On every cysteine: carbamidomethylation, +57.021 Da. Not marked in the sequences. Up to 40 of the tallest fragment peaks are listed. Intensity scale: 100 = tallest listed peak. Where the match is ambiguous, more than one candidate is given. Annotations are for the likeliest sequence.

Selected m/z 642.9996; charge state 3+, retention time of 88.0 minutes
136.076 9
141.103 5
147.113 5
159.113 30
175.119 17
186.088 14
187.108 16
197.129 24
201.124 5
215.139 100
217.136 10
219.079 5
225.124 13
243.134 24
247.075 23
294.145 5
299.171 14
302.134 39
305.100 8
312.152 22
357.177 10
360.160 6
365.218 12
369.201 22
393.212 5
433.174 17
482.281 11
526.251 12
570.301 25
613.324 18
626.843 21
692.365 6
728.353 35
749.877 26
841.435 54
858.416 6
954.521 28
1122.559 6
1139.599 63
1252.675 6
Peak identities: 175.119 = y1, 369.201 = y3, 482.281 = y4, 613.324 = y5, 728.353 = y6, 841.435 = y7, 954.521 = y8, 1139.599 = y10, 570.301 = y10++, 1252.675 = y11, 626.843 = y11++, 692.365 = y12++, 749.877 = y13++, 243.134 = b2, 1122.559 = y10-NH3, 225.124 = b2-H2O, 312.152 = b3-H2O, 526.251 = b5-H2O, 215.139 = a2, 159.113 = internal-SV-CO, 186.088 = internal-GQ, 187.108 = internal-SV, 201.124 = internal-IS, 219.079 = internal-DM-CO, 247.075 = internal-DM, 299.171 = internal-IGQ, 302.134 = internal-SVD, 360.160 = internal-DMI, 433.174 = internal-SVDM
Ranking:
  EISVDMIGQILDMLGHR: 0.99
PTMs: none | Chemical formula: C82H139N23O26S2 | Matched intensity: 87% | Bonds covered: 12 of 16 | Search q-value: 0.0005 | Order not shown by the fragments: E1-I2, S3-V4, G8-Q9, G15-H16

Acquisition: The specimen is from Psylliodes chrysocephalus. The sample: material: whole body, adult females (pool of 4). Protease used: trypsin. Acquisition details: instrument Q Exactive, fragmentation HCD.